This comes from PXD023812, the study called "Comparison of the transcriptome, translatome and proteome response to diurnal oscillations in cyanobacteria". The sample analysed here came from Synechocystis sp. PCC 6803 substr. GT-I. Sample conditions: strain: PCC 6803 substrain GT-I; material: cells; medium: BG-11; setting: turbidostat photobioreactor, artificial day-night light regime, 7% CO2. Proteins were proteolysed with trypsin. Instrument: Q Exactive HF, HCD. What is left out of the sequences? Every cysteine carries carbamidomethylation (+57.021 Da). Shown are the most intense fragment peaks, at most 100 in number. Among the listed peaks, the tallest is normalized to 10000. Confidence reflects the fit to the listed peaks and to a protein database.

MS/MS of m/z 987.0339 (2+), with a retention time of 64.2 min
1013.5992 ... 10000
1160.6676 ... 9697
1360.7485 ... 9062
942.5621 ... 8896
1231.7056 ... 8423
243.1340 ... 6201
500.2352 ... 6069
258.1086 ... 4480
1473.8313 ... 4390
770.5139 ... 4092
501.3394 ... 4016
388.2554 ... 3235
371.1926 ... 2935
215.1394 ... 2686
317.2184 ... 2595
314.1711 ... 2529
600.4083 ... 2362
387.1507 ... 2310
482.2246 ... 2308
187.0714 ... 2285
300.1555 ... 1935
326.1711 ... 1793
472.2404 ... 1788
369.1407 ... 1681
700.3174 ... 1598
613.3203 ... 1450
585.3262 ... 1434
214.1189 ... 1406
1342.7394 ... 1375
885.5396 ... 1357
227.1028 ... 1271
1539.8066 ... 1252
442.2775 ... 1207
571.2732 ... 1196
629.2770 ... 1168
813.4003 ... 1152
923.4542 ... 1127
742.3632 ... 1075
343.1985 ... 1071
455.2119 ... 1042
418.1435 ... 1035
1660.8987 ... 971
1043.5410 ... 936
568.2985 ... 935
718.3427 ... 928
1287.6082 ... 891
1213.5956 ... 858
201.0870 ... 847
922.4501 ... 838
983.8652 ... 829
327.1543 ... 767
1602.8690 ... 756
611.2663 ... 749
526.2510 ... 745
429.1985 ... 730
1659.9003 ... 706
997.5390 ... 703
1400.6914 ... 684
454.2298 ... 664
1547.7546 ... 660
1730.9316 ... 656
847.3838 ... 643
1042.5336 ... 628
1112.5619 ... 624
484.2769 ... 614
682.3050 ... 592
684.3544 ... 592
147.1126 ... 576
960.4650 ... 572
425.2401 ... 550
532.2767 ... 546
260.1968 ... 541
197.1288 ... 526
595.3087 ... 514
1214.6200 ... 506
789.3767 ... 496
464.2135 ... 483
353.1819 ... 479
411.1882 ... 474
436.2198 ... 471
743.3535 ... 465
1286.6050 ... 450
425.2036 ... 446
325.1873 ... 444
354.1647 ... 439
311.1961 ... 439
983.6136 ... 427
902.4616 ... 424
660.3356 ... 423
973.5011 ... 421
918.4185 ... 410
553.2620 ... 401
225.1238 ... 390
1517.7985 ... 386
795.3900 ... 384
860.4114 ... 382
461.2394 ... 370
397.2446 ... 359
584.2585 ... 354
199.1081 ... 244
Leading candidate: LEAGEIEAFAGDGIVLAGLK (99%)
Error: +0.8 ppm; Explained intensity: 74%; Backbone bonds with an ion: 17 of 19; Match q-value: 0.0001; From protein: Sll0224 protein (sll0224, P72707); Residues: 183-202; Species: Synechocystis sp.; Neutral mass: 1972.053 Da
Peak labels: y1 (147.1126), int(GE) (187.0714), int(EA) (201.0870), a2 (215.1394), b2-H2O (225.1238), b2 (243.1340), int(EAG) (258.1086), y2 (260.1968), int(GEI) (300.1555), b3 (314.1711), y3 (317.2184), a4 (343.1985), b4-H2O (353.1819), b4 (371.1926), int(EAGE) (387.1507), y4 (388.2554), int(GEIE) (429.1985), int(IEAF) (461.2394), a5 (472.2404), b5-H2O (482.2246), b5 (500.2352), y5 (501.3394), a6 (585.3262), b6-H2O (595.3087), y6 (600.4083), b6 (613.3203), b7 (742.3632), y8 (770.5139), b8-H2O (795.3900), b8 (813.4003), y9 (885.5396), y10 (942.5621), b9 (960.4650), y11 (1013.5992), y12 (1160.6676), y13 (1231.7056), y14-H2O (1342.7394), y14 (1360.7485), y15 (1473.8313), y16 (1602.8690), y17 (1659.9003), y17 M+1 (1660.8987), y18 (1730.9316)